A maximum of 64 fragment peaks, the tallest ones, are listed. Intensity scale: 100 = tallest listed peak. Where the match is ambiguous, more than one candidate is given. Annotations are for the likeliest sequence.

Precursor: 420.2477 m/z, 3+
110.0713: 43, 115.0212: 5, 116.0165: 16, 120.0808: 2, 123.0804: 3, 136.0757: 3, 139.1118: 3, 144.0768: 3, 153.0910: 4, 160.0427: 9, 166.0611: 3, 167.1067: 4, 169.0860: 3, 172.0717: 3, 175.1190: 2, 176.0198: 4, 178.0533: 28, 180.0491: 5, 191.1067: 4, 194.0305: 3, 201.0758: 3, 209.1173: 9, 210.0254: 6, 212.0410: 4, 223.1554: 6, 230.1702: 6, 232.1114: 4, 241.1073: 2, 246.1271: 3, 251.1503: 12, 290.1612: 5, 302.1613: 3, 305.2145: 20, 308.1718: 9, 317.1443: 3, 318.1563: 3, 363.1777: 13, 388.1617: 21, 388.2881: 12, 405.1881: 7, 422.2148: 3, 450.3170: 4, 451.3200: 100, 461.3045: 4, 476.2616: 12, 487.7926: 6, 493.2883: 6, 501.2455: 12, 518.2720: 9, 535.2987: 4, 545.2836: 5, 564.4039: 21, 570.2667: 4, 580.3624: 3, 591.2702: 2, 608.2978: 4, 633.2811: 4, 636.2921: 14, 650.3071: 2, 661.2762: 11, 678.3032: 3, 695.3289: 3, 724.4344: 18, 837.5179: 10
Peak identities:
| m/z | ion |
|---|---|
| 110.0713 | immonium H |
| 144.0768 | a(2) |
| 172.0717 | b(2) |
| 223.1554 | int. IH-CO |
| 251.1503 | int. IH |
| 305.2145 | intact tag |
| 308.1718 | int. GIH |
| 405.1881 | b(4)-NH3 |
| 422.2148 | b(4) |
| 451.3200 | y(1) |
| 487.7926 | y(5)++ |
| 518.2720 | b(5)-NH3 |
| 535.2987 | b(5) |
| 564.4039 | y(2) |
| 678.3032 | b(6)-NH3 |
| 695.3289 | b(6) |
| 724.4344 | y(3) |
| 837.5179 | y(4) |
Best match: NGIHLC[+57.0215]LK[+304.2071] (confidence 99%)
Mods: carbamidomethylation on C6 and a TMTpro tag on K8
Elemental formula: C49[13C]7H96N14[15N]2O14S
Mass error: +1.9 ppm
Matched intensity: 49%
Cleavages seen: 6 of 7
Protein: Cytochrome P450 4A14 (Cyp4a14, O35728)
Location: 497-504
Species: Mus musculus
Stretches of unproven order: N1-G2

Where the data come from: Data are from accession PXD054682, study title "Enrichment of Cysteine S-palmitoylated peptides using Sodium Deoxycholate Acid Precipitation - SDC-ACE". Organisms in this study: Acyrthosiphon pisum and Mus musculus. Carbonate membrane enrichment, NEM blocking of free cysteines, Lys-C/trypsin digestion, TMTpro labelling, SDC acid precipitation, DTT de-palmitoylation and iodoacetamide alkylation, high-pH RP fractionation into 20 fractions; nanoLC C18, Orbitrap Exploris 480, HCD. Conditions of this sample: material: tissue membrane protein fraction (pooled TMT mix of six tissues); tmt channels: kidney, heart, brain, liver, brown adipose tissue, white adipose tissue (2 replicates each), tissue mixture; extract: SDC-ACE enriched de-palmitoylated peptides; method: TMTpro labelling, high pH RP fractionation, Orbitrap Exploris 480, HCD; fraction: high pH fraction 05. Enzyme used for proteolysis: trypsin. Fragmentation was done with HCD.